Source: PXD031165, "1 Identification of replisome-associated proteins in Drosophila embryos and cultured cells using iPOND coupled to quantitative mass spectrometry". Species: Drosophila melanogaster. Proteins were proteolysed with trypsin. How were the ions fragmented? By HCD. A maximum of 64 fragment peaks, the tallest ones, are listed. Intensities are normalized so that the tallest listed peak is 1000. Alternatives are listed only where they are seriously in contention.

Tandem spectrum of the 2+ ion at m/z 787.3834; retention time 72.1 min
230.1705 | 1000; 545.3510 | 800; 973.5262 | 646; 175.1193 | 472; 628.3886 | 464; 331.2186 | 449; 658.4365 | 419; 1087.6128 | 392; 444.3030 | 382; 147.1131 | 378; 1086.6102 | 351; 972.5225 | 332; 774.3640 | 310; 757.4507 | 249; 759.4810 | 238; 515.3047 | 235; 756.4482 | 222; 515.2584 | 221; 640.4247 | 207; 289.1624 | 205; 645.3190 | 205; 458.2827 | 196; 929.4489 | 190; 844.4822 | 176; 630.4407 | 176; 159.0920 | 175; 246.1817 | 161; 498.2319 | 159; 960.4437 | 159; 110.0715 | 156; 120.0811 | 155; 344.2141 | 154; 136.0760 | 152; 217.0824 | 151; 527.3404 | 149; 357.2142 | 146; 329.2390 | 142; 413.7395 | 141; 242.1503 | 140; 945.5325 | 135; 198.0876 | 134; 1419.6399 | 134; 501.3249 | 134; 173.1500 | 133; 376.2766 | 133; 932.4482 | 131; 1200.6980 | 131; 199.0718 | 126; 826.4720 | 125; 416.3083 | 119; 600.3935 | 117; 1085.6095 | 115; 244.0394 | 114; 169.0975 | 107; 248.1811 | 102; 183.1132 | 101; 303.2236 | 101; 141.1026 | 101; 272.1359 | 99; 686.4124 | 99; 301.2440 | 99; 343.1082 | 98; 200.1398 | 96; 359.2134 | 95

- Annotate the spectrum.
  175.1193 -> y1 +R; 289.1624 -> y2 +N; 515.2584 -> y4 +PE; 929.4489 -> y7 +EWV; 344.2141 -> b1 +(+229.16)-N; 645.3190 -> b3 +WD; 774.3640 -> b4 +E; 960.4437 -> b5 +W; 272.1359 -> y2-NH3; 498.2319 -> y4-NH3; 932.4482 -> a5; 159.0920 -> immonium W; 230.1705 -> whole tag

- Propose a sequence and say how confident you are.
  * (+229.16)-NWDEWVPENR 99%

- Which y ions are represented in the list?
  y1, y2, y4 and y7.

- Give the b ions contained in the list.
  b1, b3, b4 and b5.